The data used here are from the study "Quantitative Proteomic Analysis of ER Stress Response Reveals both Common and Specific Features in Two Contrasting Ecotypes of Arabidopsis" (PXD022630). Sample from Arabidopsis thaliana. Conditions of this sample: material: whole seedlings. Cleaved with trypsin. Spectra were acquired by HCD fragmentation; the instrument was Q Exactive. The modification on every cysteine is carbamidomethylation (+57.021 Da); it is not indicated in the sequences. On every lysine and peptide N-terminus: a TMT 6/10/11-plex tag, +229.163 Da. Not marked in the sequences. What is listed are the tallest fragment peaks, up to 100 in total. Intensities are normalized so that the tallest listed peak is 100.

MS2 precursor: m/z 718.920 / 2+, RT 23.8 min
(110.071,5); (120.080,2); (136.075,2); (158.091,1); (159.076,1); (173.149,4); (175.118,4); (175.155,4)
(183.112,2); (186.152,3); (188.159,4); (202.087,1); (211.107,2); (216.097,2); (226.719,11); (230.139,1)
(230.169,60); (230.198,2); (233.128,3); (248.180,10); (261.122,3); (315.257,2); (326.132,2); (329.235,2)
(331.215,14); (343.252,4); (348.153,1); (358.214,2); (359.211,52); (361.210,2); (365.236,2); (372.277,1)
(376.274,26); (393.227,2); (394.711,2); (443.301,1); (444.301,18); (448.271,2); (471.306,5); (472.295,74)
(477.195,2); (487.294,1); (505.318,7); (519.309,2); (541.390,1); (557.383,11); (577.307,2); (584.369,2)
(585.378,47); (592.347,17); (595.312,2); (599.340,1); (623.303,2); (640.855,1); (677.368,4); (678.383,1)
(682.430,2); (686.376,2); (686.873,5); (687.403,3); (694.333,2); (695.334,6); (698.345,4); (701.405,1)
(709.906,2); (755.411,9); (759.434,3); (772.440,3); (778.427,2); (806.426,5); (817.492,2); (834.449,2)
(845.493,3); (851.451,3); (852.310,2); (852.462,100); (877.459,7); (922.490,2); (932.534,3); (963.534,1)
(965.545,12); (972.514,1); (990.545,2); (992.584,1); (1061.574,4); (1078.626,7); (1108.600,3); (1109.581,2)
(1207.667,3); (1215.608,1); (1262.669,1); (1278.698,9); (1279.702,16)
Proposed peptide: EIIPYSEK
Conf.: secure, 99%
Modifications: only the fixed ones
Backbone bonds with an ion: 7 of 7
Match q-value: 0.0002
Explained peaks: {"imm(Y)": 136.08, "tag ion": 230.17, "int PY-CO": 233.13, "int PY": 261.12, "a1": 331.22, "int PYS": 348.15, "b1": 359.21, "y1": 376.27, "a2": 444.30, "b2": 472.30, "int PYSE": 477.20, "int IIPY": 487.29, "y2": 505.32, "a3": 557.38, "b3": 585.38, "y3": 592.35, "b4": 682.43, "y4": 755.41, "a5": 817.49, "y5-H2O": 834.45, "b5": 845.49, "y5": 852.46, "y6": 965.55, "b7": 1061.57, "y7": 1078.63}